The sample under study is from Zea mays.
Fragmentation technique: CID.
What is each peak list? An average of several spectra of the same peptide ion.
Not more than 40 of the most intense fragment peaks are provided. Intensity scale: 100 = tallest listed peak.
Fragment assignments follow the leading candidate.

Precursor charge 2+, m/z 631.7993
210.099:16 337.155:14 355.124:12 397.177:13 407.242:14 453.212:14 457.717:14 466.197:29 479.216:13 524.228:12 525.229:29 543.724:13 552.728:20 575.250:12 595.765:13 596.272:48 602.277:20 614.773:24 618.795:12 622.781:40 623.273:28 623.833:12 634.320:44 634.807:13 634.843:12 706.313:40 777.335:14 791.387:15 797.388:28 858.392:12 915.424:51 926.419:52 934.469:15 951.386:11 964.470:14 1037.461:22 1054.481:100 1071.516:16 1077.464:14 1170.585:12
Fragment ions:
ion	m/z
y5	634.320
y6	797.388
y7	926.419
y8	1054.481
y9^2	596.272
b3	337.155
b4	466.197
y8-17	1037.461
precursor-18^2	622.781
precursor-17^2	623.273
Hits: {"AHQEYFQPSR": "near certain"}
Mods: none | Matched intensity: 45% | Backbone bonds with an ion: 5 of 9